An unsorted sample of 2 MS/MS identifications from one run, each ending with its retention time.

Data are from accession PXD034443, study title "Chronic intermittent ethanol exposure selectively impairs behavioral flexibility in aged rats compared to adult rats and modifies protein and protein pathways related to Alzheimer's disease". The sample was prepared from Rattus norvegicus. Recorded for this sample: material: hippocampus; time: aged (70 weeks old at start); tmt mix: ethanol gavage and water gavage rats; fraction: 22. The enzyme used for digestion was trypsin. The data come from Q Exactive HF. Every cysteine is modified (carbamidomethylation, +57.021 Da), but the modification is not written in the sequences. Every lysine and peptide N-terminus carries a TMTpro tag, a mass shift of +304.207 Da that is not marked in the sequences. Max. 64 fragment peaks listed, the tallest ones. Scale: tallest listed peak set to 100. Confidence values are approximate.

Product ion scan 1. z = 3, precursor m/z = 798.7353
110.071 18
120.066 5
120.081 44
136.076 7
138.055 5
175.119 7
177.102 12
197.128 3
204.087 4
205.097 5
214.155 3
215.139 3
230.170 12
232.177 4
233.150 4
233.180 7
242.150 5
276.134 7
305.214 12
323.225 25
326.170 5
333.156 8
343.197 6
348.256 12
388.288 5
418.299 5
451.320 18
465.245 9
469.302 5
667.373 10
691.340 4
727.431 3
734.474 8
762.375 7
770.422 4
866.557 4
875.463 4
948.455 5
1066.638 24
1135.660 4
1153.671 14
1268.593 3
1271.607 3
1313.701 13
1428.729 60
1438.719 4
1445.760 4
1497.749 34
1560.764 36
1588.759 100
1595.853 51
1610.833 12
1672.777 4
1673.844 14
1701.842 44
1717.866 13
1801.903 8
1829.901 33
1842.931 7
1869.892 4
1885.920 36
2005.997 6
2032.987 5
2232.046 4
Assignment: KEAESCDCLQGFQLT
P(correct): 99%
Peak annotations:
* 120.066 = y(1)
* 120.081 = immonium F
* 177.102 = internal GF-CO
* 205.097 = internal GF
* 214.155 = internal LQ-CO
* 215.139 = y(2)-H2O
* 233.150 = y(2)
* 242.150 = internal LQ
* 276.134 = internal FQ
* 305.214 = intact tag
* 333.156 = internal QGF
* 343.197 = y(3)-H2O
* 469.302 = b(3) 2+
* 866.557 = b(2)
* 948.455 = y(8)-H2O
* 1066.638 = b(4)
* 1135.660 = b(5)-H2O
* 1153.671 = b(5)
* 1313.701 = b(6)
* 1428.729 = b(7)
* 1560.764 = a(8)
* 1588.759 = b(8)
* 1673.844 = a(9)
* 1701.842 = b(9)
* 1801.903 = a(10)
* 1829.901 = b(10)
* 1869.892 = b(11)-NH3
Eluted at 69.8 min

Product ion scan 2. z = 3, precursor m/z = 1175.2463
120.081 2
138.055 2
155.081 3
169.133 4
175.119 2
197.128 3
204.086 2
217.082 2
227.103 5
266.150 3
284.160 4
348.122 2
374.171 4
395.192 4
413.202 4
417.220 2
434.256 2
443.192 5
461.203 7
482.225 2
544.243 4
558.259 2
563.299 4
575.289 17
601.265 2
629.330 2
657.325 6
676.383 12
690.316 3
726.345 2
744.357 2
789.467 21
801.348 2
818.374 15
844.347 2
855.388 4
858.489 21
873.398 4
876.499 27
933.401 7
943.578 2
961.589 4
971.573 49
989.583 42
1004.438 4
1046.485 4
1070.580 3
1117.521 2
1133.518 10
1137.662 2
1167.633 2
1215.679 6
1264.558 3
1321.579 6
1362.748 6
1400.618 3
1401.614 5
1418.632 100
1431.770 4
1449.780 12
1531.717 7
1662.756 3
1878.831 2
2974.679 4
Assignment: EELISIPEFSPVSEMIPGMSLDQN[Deamidated]GTGNAR
P(correct): 99%
Peak annotations:
* 120.081 = immonium F
* 155.081 = internal PG
* 169.133 = internal PV-CO
* 175.119 = y(1)
* 197.128 = internal PV
* 217.082 = internal SE
* 227.103 = internal PE
* 266.150 = internal SPV-H2O
* 284.160 = internal SPV
* 348.122 = internal SEM
* 374.171 = internal PEF
* 413.202 = internal PVSE
* 417.220 = y(4)
* 434.256 = b(1)
* 461.203 = internal PEFS
* 544.243 = internal PVSEM
* 558.259 = y(6)-NH3
* 563.299 = b(2)
* 575.289 = y(6)
* 601.265 = internal PGMSLD
* 657.325 = internal PEFSPV
* 676.383 = b(3)
* 690.316 = y(7)
* 789.467 = b(4)
* 801.348 = y(8)-NH3
* 818.374 = y(8)
* 858.489 = b(5)-H2O
* 876.499 = b(5)
* 933.401 = y(9)
* 961.589 = a(6)
* 971.573 = b(6)-H2O
* 989.583 = b(6)
* 1046.485 = y(10)
* 1133.518 = y(11)
* 1215.679 = b(8)
* 1264.558 = y(12)
* 1321.579 = y(13)
* 1362.748 = b(9)
* 1400.618 = y(14)-H2O
* 1401.614 = y(14)-NH3
* 1418.632 = y(14)
* 1431.770 = b(10)-H2O
* 1449.780 = b(10)
* 1531.717 = y(15)
* 1662.756 = y(16)
* 1878.831 = y(18)
Eluted at 103.6 min